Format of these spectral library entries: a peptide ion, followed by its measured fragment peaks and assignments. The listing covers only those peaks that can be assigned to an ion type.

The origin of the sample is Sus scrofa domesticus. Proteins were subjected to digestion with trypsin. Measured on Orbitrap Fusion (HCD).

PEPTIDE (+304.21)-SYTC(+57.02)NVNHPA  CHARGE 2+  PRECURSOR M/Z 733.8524
<pre>
110.071(1000) <imm H>
187.108(684) <y2>
224.114(113) <int. NH-CO>
235.119(94) <int. HP>
252.109(147) <int. NH>
306.156(93) <y3-H2O>
324.167(80) <y3>
392.241(232) <b1>
537.297(84) <b2-H2O>
555.307(164) <b2>
656.351(134) <b3>
816.388(74) <b4>
930.424(529) <b5>
1001.503(108) <a6>
1029.495(249) <b6>
1143.536(302) <b7>
</pre>
Assignment confidence: 99%

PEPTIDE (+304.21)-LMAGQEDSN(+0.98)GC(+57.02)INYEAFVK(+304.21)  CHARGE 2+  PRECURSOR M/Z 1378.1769
<pre>
390.299(144) <a1>
418.292(1000) <b1>
451.313(717) <y1>
521.337(130) <a2>
549.333(547) <b2>
550.392(193) <y2>
592.372(63) <a3>
620.369(314) <b3>
677.393(120) <b4>
697.451(153) <y3>
768.491(153) <y4>
805.448(220) <b5>
897.534(63) <y5>
934.488(128) <b6>
1049.518(208) <b7>
1136.569(90) <b8>
1251.584(168) <b9>
1468.616(54) <b11>
1504.770(63) <y10>
</pre>
Assignment confidence: 95%

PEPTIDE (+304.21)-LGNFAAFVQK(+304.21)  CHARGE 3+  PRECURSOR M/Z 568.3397
<pre>
418.293(368) <b1>
451.314(714) <y1>
475.315(163) <b2>
561.362(217) <a3>
579.374(329) <y2>
589.358(1000) <b3>
678.444(223) <y3>
708.433(181) <a4>
736.426(582) <b4>
779.471(71) <a5>
807.464(572) <b5>
825.514(81) <y4>
850.506(95) <a6>
878.501(774) <b6>
997.575(72) <a7>
1025.570(163) <b7>
</pre>
Assignment confidence: 99%

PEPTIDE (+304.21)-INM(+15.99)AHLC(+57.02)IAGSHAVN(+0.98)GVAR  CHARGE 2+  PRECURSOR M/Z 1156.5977
<pre>
110.071(59) <imm H>
175.119(155) <y1>
402.246(1000) <y4>
418.291(229) <b1>
517.273(309) <y5>
532.334(155) <b2>
679.367(46) <b3>
686.412(99) <b4-CH4SO>
687.379(47) <y7>
968.491(110) <y10>
1039.524(86) <y11>
1124.605(176) <precursor-CH4SO 2+>
1152.609(80) <y12>
1312.651(97) <y13>
1425.724(58) <y14>
1562.795(46) <y15>
1563.807(57) <y15 isotope>
</pre>
Assignment confidence: 98%